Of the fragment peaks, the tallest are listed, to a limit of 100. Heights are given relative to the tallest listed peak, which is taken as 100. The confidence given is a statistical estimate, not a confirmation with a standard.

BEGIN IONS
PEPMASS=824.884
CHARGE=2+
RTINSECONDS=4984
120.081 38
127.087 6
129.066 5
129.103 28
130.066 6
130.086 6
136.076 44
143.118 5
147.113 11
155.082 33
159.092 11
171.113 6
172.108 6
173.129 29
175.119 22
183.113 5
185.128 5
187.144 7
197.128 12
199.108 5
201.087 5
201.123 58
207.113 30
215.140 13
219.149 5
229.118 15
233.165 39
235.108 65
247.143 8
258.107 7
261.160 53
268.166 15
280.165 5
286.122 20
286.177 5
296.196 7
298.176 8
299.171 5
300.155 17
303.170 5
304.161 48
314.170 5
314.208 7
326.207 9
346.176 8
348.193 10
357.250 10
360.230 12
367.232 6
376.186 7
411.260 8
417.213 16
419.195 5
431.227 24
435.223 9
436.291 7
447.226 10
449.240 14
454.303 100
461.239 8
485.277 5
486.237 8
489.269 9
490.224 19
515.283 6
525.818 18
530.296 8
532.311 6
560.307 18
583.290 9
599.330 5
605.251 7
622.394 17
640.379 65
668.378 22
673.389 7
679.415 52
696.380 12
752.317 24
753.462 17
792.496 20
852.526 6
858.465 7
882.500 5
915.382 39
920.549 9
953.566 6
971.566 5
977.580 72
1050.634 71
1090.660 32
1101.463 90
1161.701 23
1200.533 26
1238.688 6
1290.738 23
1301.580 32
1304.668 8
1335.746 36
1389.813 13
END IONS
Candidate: YAITVWYFDADER (confident)
Mods: none; Monoisotopic mass: 1647.7569 Da; Explained intensity: 32%; Backbone bonds with an ion: 11 of 12; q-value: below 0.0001; Protein match: Egl nine homolog 1 (EGLN1, Q9GZT9); Position in protein: 384-396; Observed mass: 1647.753 Da; Stretches of unproven order: Y1-A2
Marked peaks:
* 175.119 = y1 +R
* 304.161 = y2 +E
* 419.195 = y3 +D
* 490.224 = y4 +A
* 605.251 = y5 +D
* 752.317 = y6 +F
* 915.382 = y7 +Y
* 1101.463 = y8 +W
* 1200.533 = y9 +V
* 1301.580 = y10 +T
* 235.108 = b2 +YA
* 348.193 = b3 +I
* 449.240 = b4 +T
* 431.227 = b4-H2O
* 530.296 = b5-H2O
* 207.113 = a2
* 268.166 = internal-AIT-H2O
* 286.177 = internal-AIT
* 296.196 = internal-ITV-H2O
* 314.208 = internal-ITV
* 120.081 = F immonium
* 136.076 = Y immonium
* 159.092 = W immonium
Further peaks fit a co-eluting peptide: LFVEALGQIGPAPPLK (2+, m/z 825.48): y1 147.113, b2 261.160, y3 357.250, b3 360.230, y4 454.303, b4 489.269, b5 560.307, y6 622.394, b6 673.389, y7 679.415, y8 792.496, y10 977.580, y11 1090.660, y12 1161.701, y13 1290.738, y14 1389.813

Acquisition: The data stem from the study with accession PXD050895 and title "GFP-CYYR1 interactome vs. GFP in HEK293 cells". The biological material was derived from Homo sapiens. Experimental condition: strain: HEK293; material: cell lysate; extract: GFP-Trap affinity pull-down. Cleaved with trypsin. Note that the data were acquired on Q Exactive HF-X with HCD fragmentation.